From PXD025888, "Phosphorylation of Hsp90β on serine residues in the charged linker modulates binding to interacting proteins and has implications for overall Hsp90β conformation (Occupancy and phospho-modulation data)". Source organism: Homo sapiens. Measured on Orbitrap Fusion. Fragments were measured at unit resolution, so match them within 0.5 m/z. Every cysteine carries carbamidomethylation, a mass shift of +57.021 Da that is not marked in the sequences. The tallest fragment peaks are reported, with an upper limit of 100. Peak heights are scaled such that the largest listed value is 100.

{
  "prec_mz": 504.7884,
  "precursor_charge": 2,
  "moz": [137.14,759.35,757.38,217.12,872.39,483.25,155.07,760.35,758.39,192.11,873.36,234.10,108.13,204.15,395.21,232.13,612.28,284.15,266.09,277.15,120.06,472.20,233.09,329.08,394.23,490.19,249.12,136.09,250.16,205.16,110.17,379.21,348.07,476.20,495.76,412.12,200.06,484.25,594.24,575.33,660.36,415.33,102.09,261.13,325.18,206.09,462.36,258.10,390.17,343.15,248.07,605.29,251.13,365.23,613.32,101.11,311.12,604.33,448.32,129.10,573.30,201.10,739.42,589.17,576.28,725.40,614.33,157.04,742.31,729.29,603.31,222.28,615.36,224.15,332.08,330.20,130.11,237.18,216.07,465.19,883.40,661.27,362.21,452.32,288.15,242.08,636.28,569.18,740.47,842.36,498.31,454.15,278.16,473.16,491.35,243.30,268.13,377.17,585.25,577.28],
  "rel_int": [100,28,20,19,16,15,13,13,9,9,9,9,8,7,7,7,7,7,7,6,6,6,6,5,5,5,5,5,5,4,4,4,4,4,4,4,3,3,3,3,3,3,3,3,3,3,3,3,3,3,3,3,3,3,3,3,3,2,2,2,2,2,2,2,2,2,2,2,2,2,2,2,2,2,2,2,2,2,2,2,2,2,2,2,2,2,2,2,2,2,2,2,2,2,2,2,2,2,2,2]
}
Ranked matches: {"K[Label:13C(6)15N(2)]LFEAQEK[Label:13C(6)15N(2)]": "very high"}
Monoisotopic mass: 1007.5622 Da
Precursor mass error: +0.0 ppm
Cleavages seen: 7 of 7
Source protein: Cysteine--tRNA ligase, cytoplasmic (CARS1, P49589)
Observed mass: 1007.562 Da
Fragment annotation: y1-H2O at 137.14, y6 at 759.35, y7 at 872.39, y4 at 483.25, y1 at 155.07, y6 M+1 at 760.35, y7 M+1 at 873.36, y3-NH3 at 395.21, b2-H2O at 232.13, y5 at 612.28, y2 at 284.15, y2-H2O at 266.09, immonium F at 120.06, y3-H2O at 394.23, b3-H2O at 379.21, y3 at 412.12, y4 M+1 at 484.25, y5-H2O at 594.24, y5 M+1 at 613.32, b6 at 725.40, y6-NH3 at 742.31